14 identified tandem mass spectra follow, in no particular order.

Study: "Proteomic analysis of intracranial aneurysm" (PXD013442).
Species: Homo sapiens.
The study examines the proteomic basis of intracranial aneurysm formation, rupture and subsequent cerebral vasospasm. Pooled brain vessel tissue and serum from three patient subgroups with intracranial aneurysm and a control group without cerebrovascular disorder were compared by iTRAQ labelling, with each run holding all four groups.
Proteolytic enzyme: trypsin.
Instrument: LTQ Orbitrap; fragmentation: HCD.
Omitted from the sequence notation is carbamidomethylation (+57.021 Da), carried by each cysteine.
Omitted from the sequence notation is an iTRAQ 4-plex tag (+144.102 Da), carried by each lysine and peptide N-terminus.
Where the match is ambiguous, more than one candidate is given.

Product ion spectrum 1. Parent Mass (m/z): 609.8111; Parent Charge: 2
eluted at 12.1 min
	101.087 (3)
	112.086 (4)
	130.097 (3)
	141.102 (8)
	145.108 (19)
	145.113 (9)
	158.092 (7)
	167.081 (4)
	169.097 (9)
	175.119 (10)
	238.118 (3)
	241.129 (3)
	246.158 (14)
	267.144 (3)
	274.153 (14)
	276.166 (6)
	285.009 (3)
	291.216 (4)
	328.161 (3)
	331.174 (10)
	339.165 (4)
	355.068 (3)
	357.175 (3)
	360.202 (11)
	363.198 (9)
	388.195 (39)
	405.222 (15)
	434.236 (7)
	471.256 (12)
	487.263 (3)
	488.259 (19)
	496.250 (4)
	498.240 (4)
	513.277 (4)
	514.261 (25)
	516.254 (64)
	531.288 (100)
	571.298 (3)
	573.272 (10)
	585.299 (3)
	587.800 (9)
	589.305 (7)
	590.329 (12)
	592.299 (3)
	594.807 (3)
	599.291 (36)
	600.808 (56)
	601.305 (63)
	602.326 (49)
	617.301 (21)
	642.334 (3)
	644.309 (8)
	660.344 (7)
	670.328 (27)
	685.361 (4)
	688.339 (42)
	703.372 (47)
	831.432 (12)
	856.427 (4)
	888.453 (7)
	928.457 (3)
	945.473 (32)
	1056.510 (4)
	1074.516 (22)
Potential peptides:
1. EGGQTAPASTR [secure, 99%]
Elemental formula: C46[13C]3H83N16[15N]O19
Monoisotopic mass: 1217.6122 Da
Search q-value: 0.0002
Measured neutral mass: 1217.608 Da
Interpreted peaks: y1 +R = 175.119; y2 +T = 276.166; y3 +S = 363.198; y4 +A = 434.236; y5 +P = 531.288; y6 +A = 602.326; y7 +T = 703.372; y8 +Q = 831.432; y9 +G = 888.453; y10 +G = 945.473; b1 +E = 274.153; b2 +G = 331.174; b3 +G = 388.195; b4 +Q = 516.254; b5 +T = 617.301; b6 +A = 688.339; b8 +PA = 856.427; y1-NH3 = 158.092; y5-H2O = 513.277; y5-NH3 = 514.261; y6-NH3 = 585.299; y7-H2O = 685.361; y10-NH3 = 928.457; b4-H2O = 498.240; b5-H2O = 599.291; b6-H2O = 670.328; a1 = 246.158; a3 = 360.202; a4 = 488.259; a5 = 589.305; a6 = 660.344; precursor-H2O^2+ = 600.808; precursor-NH3^2+ = 601.305; int AP-CO = 141.102; int AP = 169.097; int PAST = 357.175; Imm-R-NH3 = 112.086; tag ion = 145.108

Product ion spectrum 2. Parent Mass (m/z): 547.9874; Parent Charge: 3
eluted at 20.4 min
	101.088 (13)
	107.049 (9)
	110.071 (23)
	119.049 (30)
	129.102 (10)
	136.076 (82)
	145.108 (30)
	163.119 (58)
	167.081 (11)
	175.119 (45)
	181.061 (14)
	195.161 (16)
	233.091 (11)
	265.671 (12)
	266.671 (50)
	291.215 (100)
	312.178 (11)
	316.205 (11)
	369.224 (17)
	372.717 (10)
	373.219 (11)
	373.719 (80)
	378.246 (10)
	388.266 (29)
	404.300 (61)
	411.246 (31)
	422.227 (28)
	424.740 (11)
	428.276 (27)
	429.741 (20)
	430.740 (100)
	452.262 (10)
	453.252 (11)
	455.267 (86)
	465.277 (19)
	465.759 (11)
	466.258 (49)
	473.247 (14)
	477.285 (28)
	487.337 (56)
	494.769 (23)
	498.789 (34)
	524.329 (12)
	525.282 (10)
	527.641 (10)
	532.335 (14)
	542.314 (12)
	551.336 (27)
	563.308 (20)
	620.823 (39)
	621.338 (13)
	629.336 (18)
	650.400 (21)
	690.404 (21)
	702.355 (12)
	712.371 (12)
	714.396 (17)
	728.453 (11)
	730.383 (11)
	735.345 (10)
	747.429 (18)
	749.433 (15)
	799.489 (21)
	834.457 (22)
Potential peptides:
1. QELNTIASKPPR [probable, 90%]
Elemental formula: C66[13C]6H124N20[15N]2O21
Monoisotopic mass: 1640.9453 Da
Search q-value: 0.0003
Protein match: Integrin alpha-M (ITGAM, P11215)
Taxon: Homo sapiens
Measured neutral mass: 1640.940 Da
Interpreted peaks: y1 +R = 175.119; y3 +PP = 369.224; y5 +SK = 728.453; y6 +A = 799.489; b4 = 629.336; b5 +T = 730.383; b5-H2O = 712.371; precursor-NH3^3+ = 542.314; tag ion = 145.108

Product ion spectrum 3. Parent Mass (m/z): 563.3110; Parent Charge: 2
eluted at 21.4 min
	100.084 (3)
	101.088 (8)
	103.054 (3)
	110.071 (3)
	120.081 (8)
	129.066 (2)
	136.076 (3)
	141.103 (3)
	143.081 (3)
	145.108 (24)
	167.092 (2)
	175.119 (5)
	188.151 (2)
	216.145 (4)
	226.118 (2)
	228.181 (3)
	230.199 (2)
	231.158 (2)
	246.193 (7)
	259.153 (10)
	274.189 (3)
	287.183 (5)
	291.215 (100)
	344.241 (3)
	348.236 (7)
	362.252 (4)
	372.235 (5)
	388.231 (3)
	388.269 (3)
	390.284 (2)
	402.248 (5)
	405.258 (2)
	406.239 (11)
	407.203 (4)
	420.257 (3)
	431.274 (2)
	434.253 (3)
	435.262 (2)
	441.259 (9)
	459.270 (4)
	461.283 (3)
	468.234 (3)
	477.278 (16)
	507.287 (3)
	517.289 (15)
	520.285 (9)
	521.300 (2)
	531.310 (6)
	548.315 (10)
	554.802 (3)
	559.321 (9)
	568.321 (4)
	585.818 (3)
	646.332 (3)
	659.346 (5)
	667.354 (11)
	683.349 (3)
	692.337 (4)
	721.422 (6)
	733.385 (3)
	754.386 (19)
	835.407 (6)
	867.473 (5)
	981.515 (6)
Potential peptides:
1. NISFNDK [secure, 99%]
Elemental formula: C44[13C]6H80N12[15N]2O15
Monoisotopic mass: 1124.6070 Da
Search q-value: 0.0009
Measured neutral mass: 1124.607 Da
Interpreted peaks: y1 +K = 291.215; y2 +D = 406.239; y3 +N = 520.285; y4 +F = 667.354; y5 +S = 754.386; y6 +I = 867.473; b1 +N = 259.153; b2 +I = 372.235; b3 +S = 459.270; b6 +FND = 835.407; y1-NH3 = 274.189; y2-H2O = 388.231; b3-H2O = 441.259; a1 = 231.158; a2 = 344.241; a3 = 431.274; precursor-NH3^2+ = 554.802; Imm-F = 120.081; tag ion = 145.108

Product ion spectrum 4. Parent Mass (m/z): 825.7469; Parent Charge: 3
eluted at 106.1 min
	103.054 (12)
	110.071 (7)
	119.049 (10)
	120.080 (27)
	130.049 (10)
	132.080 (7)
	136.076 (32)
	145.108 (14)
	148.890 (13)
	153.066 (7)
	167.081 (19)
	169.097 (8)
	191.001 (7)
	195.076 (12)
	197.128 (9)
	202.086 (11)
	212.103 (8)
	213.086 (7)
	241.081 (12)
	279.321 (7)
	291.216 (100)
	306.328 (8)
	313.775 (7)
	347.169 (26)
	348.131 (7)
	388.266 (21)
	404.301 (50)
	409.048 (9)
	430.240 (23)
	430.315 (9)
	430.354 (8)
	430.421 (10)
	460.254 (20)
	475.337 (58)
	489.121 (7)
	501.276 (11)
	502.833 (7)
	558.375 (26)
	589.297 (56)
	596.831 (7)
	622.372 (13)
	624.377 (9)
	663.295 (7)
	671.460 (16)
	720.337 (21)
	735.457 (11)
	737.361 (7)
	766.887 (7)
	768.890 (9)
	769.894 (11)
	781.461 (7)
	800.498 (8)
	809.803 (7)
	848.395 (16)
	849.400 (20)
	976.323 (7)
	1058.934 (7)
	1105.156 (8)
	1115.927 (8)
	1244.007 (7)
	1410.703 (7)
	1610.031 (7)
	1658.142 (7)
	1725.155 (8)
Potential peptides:
1. SDLEMQYETLQEELM(ox)ALK [secure, 99%]
Elemental formula: C101[13C]6H175N23[15N]2O37S2
Monoisotopic mass: 2474.2164 Da
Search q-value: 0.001
Protein match: Keratin, type I cytoskeletal 9 (KRT9, P35527)
Taxon: Homo sapiens
Measured neutral mass: 2474.219 Da
Interpreted peaks: y1 +K = 291.216; y2 +L = 404.301; y3 +A = 475.337; y4 +M(ox) = 622.372; y5 +L = 735.457; b2 +SD = 347.169; b3 +L = 460.254; b4 +E = 589.297; b5 +M = 720.337; b6 +Q = 848.395; y4-CH4SO = 558.375; y5-CH4SO = 671.460; y6-CH4SO = 800.498; Imm-Y = 136.076; tag ion = 145.108

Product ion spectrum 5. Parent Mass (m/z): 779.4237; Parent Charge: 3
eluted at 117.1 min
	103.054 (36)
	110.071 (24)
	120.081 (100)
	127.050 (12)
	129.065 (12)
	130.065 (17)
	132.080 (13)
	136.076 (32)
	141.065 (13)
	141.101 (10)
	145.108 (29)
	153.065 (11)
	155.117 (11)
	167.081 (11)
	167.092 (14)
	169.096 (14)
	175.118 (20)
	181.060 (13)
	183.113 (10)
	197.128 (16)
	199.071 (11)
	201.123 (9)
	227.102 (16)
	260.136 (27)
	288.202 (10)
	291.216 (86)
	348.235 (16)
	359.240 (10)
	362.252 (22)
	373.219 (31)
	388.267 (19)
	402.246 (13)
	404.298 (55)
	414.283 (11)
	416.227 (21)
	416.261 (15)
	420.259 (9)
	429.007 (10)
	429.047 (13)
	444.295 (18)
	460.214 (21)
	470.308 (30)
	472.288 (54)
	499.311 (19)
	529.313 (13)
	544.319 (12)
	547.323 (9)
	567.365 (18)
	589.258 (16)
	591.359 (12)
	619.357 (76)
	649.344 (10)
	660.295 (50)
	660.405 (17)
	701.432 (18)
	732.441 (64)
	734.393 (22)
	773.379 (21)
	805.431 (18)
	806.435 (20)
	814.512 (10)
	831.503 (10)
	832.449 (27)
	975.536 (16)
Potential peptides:
1. DIVFLVDGSSALGLANFNAIR [secure, 99%]
Elemental formula: C103[13C]3H170N27[15N]O31
Monoisotopic mass: 2335.2658 Da
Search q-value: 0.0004
Protein match: Collagen alpha-3(VI) chain (COL6A3, P12111)
Taxon: Homo sapiens
Measured neutral mass: 2335.249 Da
Interpreted peaks: y1 +R = 175.118; y2 +I = 288.202; y3 +A = 359.240; y6 +NFN = 734.393; y7 +A = 805.431; y9 +GL = 975.536; b1 +D = 260.136; b2 +I = 373.219; b3 +V = 472.288; b4 +F = 619.357; b5 +L = 732.441; b6 +V = 831.503; a3 = 444.295; a4 = 591.359; Imm-F = 120.081; tag ion = 145.108

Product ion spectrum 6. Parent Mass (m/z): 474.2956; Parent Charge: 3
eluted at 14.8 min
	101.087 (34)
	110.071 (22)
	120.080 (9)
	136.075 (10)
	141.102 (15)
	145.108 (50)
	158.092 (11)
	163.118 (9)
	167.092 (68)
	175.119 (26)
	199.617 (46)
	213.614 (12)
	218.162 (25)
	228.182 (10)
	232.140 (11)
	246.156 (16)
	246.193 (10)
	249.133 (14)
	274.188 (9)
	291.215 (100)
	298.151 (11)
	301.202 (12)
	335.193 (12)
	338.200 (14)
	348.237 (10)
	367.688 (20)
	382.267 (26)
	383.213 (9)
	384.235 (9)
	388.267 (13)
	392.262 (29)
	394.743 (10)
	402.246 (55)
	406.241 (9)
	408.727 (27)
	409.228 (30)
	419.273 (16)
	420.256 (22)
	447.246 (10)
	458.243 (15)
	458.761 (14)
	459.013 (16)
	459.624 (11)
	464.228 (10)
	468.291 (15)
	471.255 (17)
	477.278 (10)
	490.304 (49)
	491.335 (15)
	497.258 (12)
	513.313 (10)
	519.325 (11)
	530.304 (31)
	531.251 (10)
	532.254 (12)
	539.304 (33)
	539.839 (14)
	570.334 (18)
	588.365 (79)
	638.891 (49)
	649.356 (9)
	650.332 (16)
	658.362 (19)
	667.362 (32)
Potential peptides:
1. TPVSEKVTK [secure, 99%]
Elemental formula: C55[13C]9H113N14[15N]3O18
Monoisotopic mass: 1419.8662 Da
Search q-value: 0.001
Protein match: Albumin (ALB, P02769)
Taxon: Bos taurus
Measured neutral mass: 1419.865 Da
Interpreted peaks: y1 +K = 291.215; y2 +T = 392.262; y3 +V = 491.335; y4^2+ +K = 382.267; y6^2+ +SE = 490.304; y7^2+ +V = 539.839; y8^2+ +P = 588.365; b1 +T = 246.156; y1-NH3 = 274.188; a1 = 218.162; precursor-H2O^3+ = 468.291; tag ion = 145.108

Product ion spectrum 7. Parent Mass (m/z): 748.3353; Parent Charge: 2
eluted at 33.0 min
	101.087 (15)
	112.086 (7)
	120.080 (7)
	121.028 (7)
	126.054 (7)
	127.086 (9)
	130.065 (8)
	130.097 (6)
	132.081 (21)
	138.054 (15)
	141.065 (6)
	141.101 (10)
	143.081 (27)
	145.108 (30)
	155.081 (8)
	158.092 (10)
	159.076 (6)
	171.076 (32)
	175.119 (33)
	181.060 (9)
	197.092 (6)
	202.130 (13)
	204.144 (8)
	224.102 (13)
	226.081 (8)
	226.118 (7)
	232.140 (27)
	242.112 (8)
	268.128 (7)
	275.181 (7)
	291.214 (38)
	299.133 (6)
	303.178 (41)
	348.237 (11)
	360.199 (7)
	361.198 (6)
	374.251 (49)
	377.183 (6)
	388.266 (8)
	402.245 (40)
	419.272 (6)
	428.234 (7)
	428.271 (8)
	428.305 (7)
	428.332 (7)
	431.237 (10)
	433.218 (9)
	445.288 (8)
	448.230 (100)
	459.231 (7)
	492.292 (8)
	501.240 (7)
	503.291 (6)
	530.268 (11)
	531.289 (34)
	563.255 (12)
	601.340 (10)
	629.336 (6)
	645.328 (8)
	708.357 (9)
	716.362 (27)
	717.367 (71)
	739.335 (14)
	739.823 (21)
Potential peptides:
1. SAVENCQDSWR [secure, 99%]
Elemental formula: C58[13C]3H94N19[15N]O22S
Monoisotopic mass: 1494.6643 Da
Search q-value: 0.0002
Protein match: 6-phosphogluconate dehydrogenase, decarboxylating (PGD, P52209)
Taxon: Homo sapiens
Measured neutral mass: 1494.656 Da
Interpreted peaks: y1 +R = 175.119; y2 +W = 361.198; y3 +S = 448.230; y4 +D = 563.255; b1 +S = 232.140; b2 +A = 303.178; b3 +V = 402.245; b4 +E = 531.289; b5 +N = 645.328; y1-NH3 = 158.092; a1 = 204.144; a2 = 275.181; a3 = 374.251; a4 = 503.291; precursor-H2O^2+ = 739.335; precursor-NH3^2+ = 739.823; Imm-R-NH3 = 112.086; tag ion = 145.108

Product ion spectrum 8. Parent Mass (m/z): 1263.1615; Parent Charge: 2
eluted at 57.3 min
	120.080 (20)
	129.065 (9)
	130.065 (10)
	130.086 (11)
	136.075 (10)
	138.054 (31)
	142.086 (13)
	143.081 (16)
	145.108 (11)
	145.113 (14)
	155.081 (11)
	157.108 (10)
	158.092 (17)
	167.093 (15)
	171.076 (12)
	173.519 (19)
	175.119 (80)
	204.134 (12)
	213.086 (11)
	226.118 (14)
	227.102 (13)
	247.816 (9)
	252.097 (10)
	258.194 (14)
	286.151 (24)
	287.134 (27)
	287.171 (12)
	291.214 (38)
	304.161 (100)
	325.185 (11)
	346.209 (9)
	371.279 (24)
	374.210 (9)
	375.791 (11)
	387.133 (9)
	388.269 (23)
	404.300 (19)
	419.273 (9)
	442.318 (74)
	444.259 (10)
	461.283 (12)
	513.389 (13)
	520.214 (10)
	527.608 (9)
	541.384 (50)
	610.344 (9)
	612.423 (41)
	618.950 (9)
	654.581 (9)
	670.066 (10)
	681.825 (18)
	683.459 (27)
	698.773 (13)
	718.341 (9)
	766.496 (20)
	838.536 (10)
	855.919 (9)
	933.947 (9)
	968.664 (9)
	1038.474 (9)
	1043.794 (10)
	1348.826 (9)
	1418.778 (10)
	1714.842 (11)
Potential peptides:
1. LLAVAATAPPDAPNREEVFDER [probable, 90%]
Elemental formula: C108[13C]3H177N30[15N]O36
Monoisotopic mass: 2524.3044 Da
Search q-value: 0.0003
Protein match: Vinculin (VCL, P18206)
Taxon: Homo sapiens
Measured neutral mass: 2524.308 Da
Interpreted peaks: y1 +R = 175.119; y2 +E = 304.161; b1 +L = 258.194; b2 +L = 371.279; b3 +A = 442.318; b4 +V = 541.384; b5 +A = 612.423; b6 +A = 683.459; y1-H2O = 157.108; y1-NH3 = 158.092; y2-H2O = 286.151; y2-NH3 = 287.134; b7-H2O = 766.496; a4 = 513.389; int AA = 143.081; int PD = 213.086; Imm-F = 120.080; tag ion = 145.108

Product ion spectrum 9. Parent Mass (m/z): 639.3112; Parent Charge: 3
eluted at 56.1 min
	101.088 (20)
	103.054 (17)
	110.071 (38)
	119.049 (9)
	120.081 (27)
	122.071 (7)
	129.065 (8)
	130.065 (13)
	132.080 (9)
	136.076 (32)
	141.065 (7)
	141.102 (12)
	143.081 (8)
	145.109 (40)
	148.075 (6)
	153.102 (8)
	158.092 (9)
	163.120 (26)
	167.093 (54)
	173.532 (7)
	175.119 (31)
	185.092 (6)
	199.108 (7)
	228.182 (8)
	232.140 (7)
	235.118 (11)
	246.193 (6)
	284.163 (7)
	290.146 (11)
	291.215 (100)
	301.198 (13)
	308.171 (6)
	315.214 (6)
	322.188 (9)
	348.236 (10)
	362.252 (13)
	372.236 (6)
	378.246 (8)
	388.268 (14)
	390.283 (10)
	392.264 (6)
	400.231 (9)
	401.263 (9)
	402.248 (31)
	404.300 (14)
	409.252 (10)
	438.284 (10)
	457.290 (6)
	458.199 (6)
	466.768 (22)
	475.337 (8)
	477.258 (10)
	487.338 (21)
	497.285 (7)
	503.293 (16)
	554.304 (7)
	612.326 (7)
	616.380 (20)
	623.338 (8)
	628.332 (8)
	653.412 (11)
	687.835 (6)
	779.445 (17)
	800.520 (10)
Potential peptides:
1. YYAGGCSPHYILNTR [probable, 90%]
Elemental formula: C83[13C]3H126N23[15N]O24S
Monoisotopic mass: 1914.9169 Da
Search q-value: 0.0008
Protein match: Complement component C8 beta chain (C8B, P07358)
Taxon: Homo sapiens
Measured neutral mass: 1914.912 Da
Interpreted peaks: y1 +R = 175.119; y4 +LNT = 503.293; y5 +I = 616.380; y6 +Y = 779.445; y12^2+ = 687.835; b1 +Y = 308.171; y1-NH3 = 158.092; Imm-H = 110.071; Imm-Y = 136.076; tag ion = 145.109

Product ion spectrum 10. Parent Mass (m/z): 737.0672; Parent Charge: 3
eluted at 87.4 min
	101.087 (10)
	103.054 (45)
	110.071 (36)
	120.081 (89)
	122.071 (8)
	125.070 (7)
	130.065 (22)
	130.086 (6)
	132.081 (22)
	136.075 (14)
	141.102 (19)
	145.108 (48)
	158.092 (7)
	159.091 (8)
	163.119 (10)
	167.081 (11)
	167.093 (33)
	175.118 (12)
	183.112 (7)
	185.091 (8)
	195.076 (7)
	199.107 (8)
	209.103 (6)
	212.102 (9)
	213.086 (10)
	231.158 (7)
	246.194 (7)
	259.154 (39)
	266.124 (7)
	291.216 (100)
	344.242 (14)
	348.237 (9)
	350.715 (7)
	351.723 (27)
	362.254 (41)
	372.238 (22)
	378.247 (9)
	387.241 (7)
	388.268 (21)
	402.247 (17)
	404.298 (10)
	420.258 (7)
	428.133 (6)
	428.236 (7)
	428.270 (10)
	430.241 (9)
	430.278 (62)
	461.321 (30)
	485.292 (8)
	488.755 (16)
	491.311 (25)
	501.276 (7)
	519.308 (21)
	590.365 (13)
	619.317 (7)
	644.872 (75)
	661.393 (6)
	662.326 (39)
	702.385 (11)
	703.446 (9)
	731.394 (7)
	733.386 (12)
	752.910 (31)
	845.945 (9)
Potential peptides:
1. NIFWTDSNLDRIEVAK [secure, 99%]
Elemental formula: C94[13C]6H157N25[15N]2O29
Monoisotopic mass: 2208.1783 Da
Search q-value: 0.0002
Protein match: Nidogen-1 (NID1, P14543)
Taxon: Homo sapiens
Measured neutral mass: 2208.180 Da
Interpreted peaks: y1 +K = 291.216; y2 +A = 362.254; y3 +V = 461.321; y4 +E = 590.365; y5 +I = 703.446; y6^2+ +R = 430.278; y10^2+ = 644.872; y11^2+ +D = 702.385; y12^2+ +T = 752.910; y13^2+ +W = 845.945; b1 +N = 259.154; b2 +I = 372.238; b3 +F = 519.308; a1 = 231.158; a2 = 344.242; a3 = 491.311; precursor-NH3^3+ = 731.394; Imm-F = 120.081; Imm-W = 159.091; tag ion = 145.108

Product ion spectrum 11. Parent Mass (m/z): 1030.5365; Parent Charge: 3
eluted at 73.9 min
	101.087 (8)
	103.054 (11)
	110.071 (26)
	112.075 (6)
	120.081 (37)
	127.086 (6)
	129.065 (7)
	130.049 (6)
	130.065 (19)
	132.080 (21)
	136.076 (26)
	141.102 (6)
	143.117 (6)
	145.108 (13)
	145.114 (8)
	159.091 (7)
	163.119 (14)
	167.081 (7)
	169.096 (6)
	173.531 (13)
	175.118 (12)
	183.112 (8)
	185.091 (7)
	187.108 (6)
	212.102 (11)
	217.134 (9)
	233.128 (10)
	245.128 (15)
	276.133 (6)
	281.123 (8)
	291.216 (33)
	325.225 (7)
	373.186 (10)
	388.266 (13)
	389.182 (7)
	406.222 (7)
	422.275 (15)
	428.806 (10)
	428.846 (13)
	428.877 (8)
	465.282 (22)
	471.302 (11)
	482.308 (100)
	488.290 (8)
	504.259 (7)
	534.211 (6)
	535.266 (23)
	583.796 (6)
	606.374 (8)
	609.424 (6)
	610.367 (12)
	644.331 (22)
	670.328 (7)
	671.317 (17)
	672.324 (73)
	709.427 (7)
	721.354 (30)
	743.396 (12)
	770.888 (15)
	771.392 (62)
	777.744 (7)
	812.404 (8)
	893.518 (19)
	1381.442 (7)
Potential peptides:
1. FGGEHVPNSPFQVTALAGDQPSVQPPLR [probable, 90%]
Elemental formula: C136[13C]3H213N38[15N]O41
Monoisotopic mass: 3088.5852 Da
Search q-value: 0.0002
Protein match: Filamin-A (FLNA, P21333)
Taxon: Homo sapiens
Measured neutral mass: 3088.588 Da
Interpreted peaks: y1 +R = 175.118; y4 +PPL = 482.308; y5 +Q = 610.367; y6 +V = 709.427; y8 +PS = 893.518; b3 +FGG = 406.222; b4 +E = 535.266; b5 +H = 672.324; b6 +V = 771.392; b10^2+ = 583.796; b12^2+ +FQ = 721.354; b13^2+ +V = 770.888; y4-NH3 = 465.282; b14-H2O^2+ = 812.404; a5 = 644.331; a6 = 743.396; int AG = 129.065; int SP-H2O = 167.081; int SV-H2O = 169.096; int SP = 185.091; int SV = 187.108; int PN = 212.102; int PF-CO = 217.134; int PF = 245.128; int FQ = 276.133; int PFQ = 373.186; int PNSPFQ = 671.317; Imm-H = 110.071; Imm-F = 120.081; tag ion = 145.108

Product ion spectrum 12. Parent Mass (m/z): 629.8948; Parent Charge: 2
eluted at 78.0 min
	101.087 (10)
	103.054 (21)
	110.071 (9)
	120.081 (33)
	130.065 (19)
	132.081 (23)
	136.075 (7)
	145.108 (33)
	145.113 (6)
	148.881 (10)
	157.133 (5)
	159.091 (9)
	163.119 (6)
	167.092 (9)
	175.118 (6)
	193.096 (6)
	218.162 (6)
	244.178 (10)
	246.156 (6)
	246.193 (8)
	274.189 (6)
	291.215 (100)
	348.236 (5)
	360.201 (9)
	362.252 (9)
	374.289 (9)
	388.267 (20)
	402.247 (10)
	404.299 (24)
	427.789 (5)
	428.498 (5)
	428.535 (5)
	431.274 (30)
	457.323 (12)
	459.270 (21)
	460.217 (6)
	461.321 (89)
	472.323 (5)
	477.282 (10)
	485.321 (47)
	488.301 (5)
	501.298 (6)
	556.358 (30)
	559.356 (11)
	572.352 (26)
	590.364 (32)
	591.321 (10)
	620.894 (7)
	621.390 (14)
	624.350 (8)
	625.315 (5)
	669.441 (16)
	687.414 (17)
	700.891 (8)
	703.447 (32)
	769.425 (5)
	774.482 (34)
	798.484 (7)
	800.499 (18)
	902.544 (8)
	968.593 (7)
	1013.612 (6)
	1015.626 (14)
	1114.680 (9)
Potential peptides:
1. VLQALEGLK [probable, 90%]
Elemental formula: C52[13C]6H103N13[15N]2O15
Monoisotopic mass: 1257.7900 Da
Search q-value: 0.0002
Protein match: Small ribosomal subunit protein eS19 (RPS19, P39019)
Taxon: Homo sapiens
Measured neutral mass: 1257.775 Da
Interpreted peaks: y1 +K = 291.215; y2 +L = 404.299; y3 +G = 461.321; y4 +E = 590.364; y5 +L = 703.447; y6 +A = 774.482; y7 +Q = 902.544; y8 +L = 1015.626; b1 +V = 244.178; b3 +LQ = 485.321; b4 +A = 556.358; b5 +L = 669.441; b6 +E = 798.484; b8 +GL = 968.593; y1-NH3 = 274.189; y4-H2O = 572.352; a3 = 457.323; precursor-H2O^2+ = 620.894; precursor-NH3^2+ = 621.390; tag ion = 145.108

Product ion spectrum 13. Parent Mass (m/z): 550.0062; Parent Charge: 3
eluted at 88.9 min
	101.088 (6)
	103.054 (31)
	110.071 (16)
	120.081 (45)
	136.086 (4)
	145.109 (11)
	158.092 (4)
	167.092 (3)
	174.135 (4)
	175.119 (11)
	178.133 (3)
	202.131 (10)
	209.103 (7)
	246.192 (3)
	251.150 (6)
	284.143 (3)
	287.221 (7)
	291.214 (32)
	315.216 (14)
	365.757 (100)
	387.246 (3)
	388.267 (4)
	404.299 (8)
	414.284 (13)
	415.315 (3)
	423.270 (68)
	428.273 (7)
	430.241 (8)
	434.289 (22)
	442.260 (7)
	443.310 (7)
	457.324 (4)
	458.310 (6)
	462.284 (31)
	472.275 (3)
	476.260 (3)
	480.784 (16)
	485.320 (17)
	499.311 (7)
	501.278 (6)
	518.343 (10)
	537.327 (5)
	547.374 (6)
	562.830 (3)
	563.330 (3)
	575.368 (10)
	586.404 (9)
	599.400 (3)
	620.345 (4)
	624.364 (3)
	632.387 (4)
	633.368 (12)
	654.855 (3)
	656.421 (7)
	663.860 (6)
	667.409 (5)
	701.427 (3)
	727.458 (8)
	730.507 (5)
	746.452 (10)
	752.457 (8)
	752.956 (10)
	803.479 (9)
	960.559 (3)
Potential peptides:
1. GLFIIDDKGILR [secure, 99%]
Elemental formula: C71[13C]6H130N18[15N]2O19
Monoisotopic mass: 1646.9963 Da
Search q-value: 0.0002
Measured neutral mass: 1646.997 Da
Interpreted peaks: y1 +R = 175.119; y4 +GIL = 458.310; y5 +K = 730.507; y5^2+ = 365.757; y6^2+ +D = 423.270; y7 +D = 960.559; y7^2+ = 480.784; y8^2+ +I = 537.327; y10^2+ +FI = 667.409; b1 +G = 202.131; b2 +L = 315.216; b3 +F = 462.284; b4 +I = 575.368; b6 +ID = 803.479; b9^2+ +DKG = 624.364; y1-NH3 = 158.092; y7-NH3^2+ = 472.275; a1 = 174.135; a2 = 287.221; a3 = 434.289; a4 = 547.374; int KGI = 443.310; Imm-F = 120.081; tag ion = 145.109

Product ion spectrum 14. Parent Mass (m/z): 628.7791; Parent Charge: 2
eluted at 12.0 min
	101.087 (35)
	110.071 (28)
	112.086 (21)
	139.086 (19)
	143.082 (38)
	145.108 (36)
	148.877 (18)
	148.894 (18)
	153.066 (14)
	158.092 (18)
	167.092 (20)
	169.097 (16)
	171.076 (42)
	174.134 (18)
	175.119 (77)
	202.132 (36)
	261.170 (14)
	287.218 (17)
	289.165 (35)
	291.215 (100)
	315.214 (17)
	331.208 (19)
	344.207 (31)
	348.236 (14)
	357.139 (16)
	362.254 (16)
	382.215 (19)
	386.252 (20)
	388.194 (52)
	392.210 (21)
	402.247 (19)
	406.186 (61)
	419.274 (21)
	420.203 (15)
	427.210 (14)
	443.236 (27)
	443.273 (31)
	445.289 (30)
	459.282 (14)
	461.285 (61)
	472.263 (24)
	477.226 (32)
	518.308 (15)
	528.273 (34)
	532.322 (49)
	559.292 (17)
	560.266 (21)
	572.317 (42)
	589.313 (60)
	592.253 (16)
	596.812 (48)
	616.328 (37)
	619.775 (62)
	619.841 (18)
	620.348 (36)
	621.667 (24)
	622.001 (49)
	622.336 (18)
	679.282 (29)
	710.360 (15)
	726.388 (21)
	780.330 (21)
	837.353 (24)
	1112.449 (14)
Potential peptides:
1. GSMGTSGEACR [secure, 99%]
Elemental formula: C44[13C]3H81N16[15N]O19S2
Monoisotopic mass: 1255.5407 Da
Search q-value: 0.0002
Protein match: Basement membrane-specific heparan sulfate proteoglycan core protein (HSPG2, P98160)
Taxon: Homo sapiens
Measured neutral mass: 1255.544 Da
Interpreted peaks: y1 +R = 175.119; y3 +AC = 406.186; y5 +GE = 592.253; y6 +S = 679.282; y7 +T = 780.330; y8 +G = 837.353; b1 +G = 202.132; b2 +S = 289.165; b3 +M = 420.203; b4 +G = 477.226; y1-NH3 = 158.092; b5-H2O = 560.266; a1 = 174.134; a2 = 261.170; a3 = 392.210; precursor-H2O^2+ = 619.775; Imm-R-NH3 = 112.086; tag ion = 145.108